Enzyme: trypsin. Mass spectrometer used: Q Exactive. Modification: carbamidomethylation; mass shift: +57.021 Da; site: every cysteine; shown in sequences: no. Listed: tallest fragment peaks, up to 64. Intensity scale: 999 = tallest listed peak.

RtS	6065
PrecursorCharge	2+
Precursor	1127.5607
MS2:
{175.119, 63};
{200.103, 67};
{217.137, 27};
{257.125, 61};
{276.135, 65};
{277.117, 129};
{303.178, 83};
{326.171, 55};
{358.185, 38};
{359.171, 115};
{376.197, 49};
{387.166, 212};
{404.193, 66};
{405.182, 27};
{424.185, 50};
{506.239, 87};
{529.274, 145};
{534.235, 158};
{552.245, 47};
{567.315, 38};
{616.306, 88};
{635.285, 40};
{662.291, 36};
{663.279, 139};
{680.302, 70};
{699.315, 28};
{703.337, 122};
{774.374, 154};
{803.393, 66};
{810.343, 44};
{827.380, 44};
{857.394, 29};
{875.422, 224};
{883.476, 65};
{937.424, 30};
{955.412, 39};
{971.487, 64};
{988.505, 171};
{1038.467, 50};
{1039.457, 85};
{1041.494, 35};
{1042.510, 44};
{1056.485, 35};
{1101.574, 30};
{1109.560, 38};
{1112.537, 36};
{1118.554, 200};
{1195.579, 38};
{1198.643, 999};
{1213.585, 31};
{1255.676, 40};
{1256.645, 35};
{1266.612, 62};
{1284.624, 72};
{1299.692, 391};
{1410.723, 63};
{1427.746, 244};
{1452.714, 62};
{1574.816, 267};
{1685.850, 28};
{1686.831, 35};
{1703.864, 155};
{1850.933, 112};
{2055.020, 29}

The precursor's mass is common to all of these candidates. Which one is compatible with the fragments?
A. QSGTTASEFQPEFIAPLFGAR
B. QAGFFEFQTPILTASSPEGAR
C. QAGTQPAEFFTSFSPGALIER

Answer: B

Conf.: very strong
Fragment matches:
y12	1198.643
y13	1299.692
y15	1574.816
y14	1427.746
y9	875.422
b4-NH3	387.166
prec-H2O²⁺	1118.554
y10	988.505
b5-NH3	534.235
y16	1703.864
y8	774.374
y5	529.274
b6-NH3	663.279
internal FE	277.117
y7	703.337
y17	1850.933
y6	616.306
b9-NH3	1039.457
y3	303.178
b6	680.302
b2	200.103
b4	404.193
internal FQ	276.135
y10-NH3	971.487
y1	175.119
y14-NH3	1410.723
b11	1266.612
b3	257.125
b9-H2O	1038.467
internal FFE	424.185
a4	376.197
internal FEFQ	552.245
b7	827.380
b7-NH3	810.343
b6-H2O	662.291
b9	1056.485
y16-NH3	1686.831
b8-H2O	937.424
y19	2055.020
y16-H2O	1685.850